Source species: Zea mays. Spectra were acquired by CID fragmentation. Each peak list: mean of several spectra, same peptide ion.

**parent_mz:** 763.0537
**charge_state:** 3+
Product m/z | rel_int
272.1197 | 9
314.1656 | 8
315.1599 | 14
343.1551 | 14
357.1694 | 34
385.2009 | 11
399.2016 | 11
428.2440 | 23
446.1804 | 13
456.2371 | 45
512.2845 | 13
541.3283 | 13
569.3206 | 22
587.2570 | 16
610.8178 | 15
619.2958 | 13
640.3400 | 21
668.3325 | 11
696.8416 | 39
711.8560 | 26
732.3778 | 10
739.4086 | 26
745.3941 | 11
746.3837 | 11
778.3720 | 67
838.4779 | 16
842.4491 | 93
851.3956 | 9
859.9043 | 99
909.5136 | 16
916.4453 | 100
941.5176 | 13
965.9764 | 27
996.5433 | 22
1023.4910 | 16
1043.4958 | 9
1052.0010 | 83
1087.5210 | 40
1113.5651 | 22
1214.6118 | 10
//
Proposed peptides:
#1 LAGDVLYYGDSHSAVVQLHSR, 99%
Elemental formula: C101H155N29O32
Monoisotopic mass: 2286.1393 Da
Explained intensity: 77%
Order taken from the database: S11-H12, H19-R21
Marked peaks: {"y3+": 399.2016, "y4+": 512.2845, "y5+": 640.3400, "y6+": 739.4086, "y7+": 838.4779, "y8+": 909.5136, "y9+": 996.5433, "y11++": 610.8178, "y12++": 668.3325, "y13++": 696.8416, "y14++": 778.3720, "y15++": 859.9043, "y16++": 916.4453, "y17++": 965.9764, "y18++": 1023.4910, "y19++": 1052.0010, "y20++": 1087.5210, "b4+": 357.1694, "b5+": 456.2371, "b6+": 569.3206, "b7+": 732.3778, "y15-NH3++": 851.3956, "y19-NH3++": 1043.4958, "a5+": 428.2440, "a6+": 541.3283, "internal GDV": 272.1197, "internal AGDV": 343.1551, "internal GDVL": 385.2009}